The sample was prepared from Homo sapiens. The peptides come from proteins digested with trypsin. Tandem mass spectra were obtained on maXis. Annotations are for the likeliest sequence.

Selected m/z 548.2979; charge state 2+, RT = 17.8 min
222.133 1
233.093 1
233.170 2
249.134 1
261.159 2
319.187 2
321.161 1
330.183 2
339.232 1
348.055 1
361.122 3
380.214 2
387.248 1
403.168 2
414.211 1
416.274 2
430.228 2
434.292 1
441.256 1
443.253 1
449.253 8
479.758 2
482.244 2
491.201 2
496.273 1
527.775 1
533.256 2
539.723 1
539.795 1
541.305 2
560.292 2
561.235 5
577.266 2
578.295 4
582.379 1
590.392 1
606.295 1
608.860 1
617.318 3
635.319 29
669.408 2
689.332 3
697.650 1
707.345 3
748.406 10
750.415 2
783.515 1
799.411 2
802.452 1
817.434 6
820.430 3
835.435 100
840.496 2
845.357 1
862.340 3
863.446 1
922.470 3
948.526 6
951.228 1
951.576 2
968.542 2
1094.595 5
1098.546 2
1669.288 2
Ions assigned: 261.159 b2 | 330.183 b3-H2O | 449.253 y4 | 560.292 y5-H2O | 578.295 y5 | 617.318 y6-H2O | 635.319 y6 | 748.406 y7 | 817.434 y8-H2O | 835.435 y8 | 948.526 y9
Candidate: FISLGEACKK
Match probability: 99%
PTMs: none; Elemental formula: C49H82N12O14S; Bonds covered: 6 of 9; Source protein: Complement C3 (C3, P01024); Organism: Homo sapiens; Residues the ladder does not order: A7-K10